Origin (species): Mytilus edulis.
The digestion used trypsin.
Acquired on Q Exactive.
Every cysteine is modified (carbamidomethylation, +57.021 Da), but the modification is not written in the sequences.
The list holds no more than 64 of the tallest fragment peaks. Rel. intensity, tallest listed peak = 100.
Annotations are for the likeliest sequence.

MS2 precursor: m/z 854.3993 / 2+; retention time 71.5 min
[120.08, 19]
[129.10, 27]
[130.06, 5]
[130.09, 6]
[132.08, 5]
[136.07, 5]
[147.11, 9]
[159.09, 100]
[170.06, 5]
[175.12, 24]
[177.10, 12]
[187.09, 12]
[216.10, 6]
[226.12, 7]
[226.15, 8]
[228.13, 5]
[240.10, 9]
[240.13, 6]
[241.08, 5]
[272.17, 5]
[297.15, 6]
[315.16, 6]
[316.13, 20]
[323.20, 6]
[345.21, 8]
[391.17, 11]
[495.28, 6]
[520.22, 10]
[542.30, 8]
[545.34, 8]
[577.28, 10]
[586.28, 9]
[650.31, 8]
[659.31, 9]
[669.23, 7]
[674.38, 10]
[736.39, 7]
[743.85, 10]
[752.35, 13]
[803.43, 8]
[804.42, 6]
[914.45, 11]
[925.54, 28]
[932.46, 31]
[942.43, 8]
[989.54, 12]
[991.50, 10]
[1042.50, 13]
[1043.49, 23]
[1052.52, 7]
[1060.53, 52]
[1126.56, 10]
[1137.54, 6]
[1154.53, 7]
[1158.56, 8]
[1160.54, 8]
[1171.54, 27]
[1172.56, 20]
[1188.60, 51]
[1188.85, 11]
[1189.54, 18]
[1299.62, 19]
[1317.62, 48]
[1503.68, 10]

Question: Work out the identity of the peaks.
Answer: immonium F = 120.08 | y1-H2O = 129.10 | y1-NH3 = 130.09 | y1 = 147.11 | immonium W = 159.09 | a2 = 177.10 | b2-H2O = 187.09 | int. WE = 316.13 | b3 = 391.17 | b4 = 520.22 | y4 = 545.34 | y9-NH3++ = 586.28 | y10-H2O++ = 650.31 | y10++ = 659.31 | y5 = 674.38 | y11-NH3++ = 743.85 | y11++ = 752.35 | y6 = 803.43 | y7-H2O = 914.45 | y7 = 932.46 | y8-H2O = 1042.50 | y8-NH3 = 1043.49 | y8 = 1060.53 | y9-NH3 = 1171.54 | y9 = 1188.60 | y10-H2O = 1299.62 | y10 = 1317.62 | y11 = 1503.68

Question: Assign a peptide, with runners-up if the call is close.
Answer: GFWEQQEEERIEK, 99%

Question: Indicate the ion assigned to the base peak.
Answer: Ion immonium W is the peak at m/z 159.09: the immonium ion of tryptophan.

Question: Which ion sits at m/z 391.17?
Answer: m/z 391.17 is identified as b3, representing the first 3 residues (GFW), charge 1+.